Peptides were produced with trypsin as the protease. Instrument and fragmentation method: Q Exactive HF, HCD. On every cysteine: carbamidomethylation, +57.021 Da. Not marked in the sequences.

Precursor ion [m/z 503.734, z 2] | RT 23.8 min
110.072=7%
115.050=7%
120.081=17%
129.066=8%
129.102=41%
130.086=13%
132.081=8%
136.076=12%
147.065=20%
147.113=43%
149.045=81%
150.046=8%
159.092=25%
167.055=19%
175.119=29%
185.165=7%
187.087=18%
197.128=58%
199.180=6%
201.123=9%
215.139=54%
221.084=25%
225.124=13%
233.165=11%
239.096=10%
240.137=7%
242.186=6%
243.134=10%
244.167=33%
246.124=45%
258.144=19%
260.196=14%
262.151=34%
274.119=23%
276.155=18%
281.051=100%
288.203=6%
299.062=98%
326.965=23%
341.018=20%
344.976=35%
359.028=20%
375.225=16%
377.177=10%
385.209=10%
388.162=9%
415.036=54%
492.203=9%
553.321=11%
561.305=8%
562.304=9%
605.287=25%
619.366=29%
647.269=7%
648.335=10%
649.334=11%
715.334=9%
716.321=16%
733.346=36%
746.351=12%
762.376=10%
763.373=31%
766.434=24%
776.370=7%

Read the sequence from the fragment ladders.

The precursor's neutral mass is 1005.453 Da, given m/z 503.734 and charge 2+.

The y series goes from the C-terminus, and its starting value is water plus a proton (19.018):
y1 175.119: +156.101 = R
y2 262.151: +87.032 = S
y3 377.177: +115.026 = D
y4 492.203: +115.026 = D
y5 605.287: +113.084 = L/I
y6 733.346: +128.059 = Q
From the final y ion to the whole peptide (MH+): 273.11 = a gap consistent with C(+57.02) + L/I, or S + W

Putting the steps together: [273.11 Da]QLDDSR. This is not a full sequence. L is written for L/I.

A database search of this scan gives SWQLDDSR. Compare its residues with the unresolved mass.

SW accounts for the 273.11 gap (calc. 273.111).
Whole peptide: calculated 1005.452 Da, measured 1005.453.

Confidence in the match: 0.99
Fragment matches: 175.119 -> y1+, 262.151 -> y2+, 377.177 -> y3+, 492.203 -> y4+, 605.287 -> y5+, 733.346 -> y6+, 274.119 -> b2+, 715.334 -> y6-H2O+, 716.321 -> y6-NH3+, 246.124 -> a2+, 159.092 -> imm. W